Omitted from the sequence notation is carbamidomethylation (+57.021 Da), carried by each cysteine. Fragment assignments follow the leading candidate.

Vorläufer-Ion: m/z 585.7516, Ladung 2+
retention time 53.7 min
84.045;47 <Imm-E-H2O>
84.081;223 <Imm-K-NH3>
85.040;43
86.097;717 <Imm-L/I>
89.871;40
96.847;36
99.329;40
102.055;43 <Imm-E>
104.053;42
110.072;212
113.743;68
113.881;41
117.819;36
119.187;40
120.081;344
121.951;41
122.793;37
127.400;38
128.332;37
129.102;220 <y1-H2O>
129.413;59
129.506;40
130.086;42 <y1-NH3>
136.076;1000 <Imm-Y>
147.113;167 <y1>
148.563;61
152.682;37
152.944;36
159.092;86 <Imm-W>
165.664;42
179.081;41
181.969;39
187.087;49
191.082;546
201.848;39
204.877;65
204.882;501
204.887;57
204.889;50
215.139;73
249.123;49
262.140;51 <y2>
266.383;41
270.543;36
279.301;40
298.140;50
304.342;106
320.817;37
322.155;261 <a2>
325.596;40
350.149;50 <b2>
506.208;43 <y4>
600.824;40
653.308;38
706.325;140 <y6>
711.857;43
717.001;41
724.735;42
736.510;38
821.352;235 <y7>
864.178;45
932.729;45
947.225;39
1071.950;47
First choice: YWDSLDEDK (75%)
Precursor neutral mass: 1169.489 Da

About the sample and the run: Proteins were proteolysed with trypsin. The mass spectrometer used for acquisition was Q Exactive.